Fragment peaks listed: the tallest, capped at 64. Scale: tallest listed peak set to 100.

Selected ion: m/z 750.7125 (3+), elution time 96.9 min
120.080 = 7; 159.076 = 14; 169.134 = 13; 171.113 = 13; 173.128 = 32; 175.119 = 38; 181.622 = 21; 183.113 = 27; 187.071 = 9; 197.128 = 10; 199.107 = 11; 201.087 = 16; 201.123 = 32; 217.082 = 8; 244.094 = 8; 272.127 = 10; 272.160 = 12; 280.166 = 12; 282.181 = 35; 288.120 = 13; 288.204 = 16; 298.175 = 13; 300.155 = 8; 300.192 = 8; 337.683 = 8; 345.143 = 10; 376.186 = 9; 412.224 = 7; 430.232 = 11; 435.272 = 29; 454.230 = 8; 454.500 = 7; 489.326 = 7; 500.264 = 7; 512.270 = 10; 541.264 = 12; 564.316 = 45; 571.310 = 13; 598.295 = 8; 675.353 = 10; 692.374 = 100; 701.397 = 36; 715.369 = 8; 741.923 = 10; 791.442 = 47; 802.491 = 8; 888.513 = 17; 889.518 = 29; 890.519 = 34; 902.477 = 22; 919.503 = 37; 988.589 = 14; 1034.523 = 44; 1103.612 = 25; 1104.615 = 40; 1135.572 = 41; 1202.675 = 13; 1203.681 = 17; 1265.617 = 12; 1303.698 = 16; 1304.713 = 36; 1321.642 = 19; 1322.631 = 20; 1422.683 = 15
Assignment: VTVAEASGLTGETDQVQEFIR [99%]
Calculated mass: 2249.1176 Da
Mass error: -0.8 ppm
Cleavages seen: 15 of 20
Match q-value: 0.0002
Measured neutral mass: 2249.116 Da
Fragment matches:
y5: 692.37
y6: 791.44
y4: 564.32
y8: 1034.52
y9: 1135.57
y1: 175.12
y7: 919.50
b3-H2O: 282.18
b2: 201.12
a2: 173.13
y3: 435.27
b2-H2O: 183.11
y7-NH3: 902.48
y11: 1321.64
y2: 288.20
int(AE): 201.09
y12: 1422.68
int(AS): 159.08
int(VA): 171.11
b6: 571.31
int(EAS): 288.12
int(TVA): 272.16
y5-NH3: 675.35
int(TDQ): 345.14
int(AEA): 272.13
int(GE): 187.07
b8: 715.37
int(TD): 217.08
int(DQ): 244.09
b3: 300.19
int(VAE): 300.16
y5-H2O++: 337.68
immonium F: 120.08

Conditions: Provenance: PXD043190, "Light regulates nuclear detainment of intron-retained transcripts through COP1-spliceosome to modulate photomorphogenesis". The sample material stems from Arabidopsis thaliana. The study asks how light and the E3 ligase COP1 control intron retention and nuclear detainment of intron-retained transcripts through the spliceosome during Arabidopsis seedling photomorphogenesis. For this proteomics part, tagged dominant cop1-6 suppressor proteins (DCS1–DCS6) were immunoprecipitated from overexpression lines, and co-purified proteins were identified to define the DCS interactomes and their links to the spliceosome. Experimental condition: genotype: DCS3 overexpression (HA tag); treatment: immunoprecipitation bait DCS3 (HA tag). The protein sample was treated with trypsin for digestion. Which instrument and fragmentation? Orbitrap Fusion and HCD.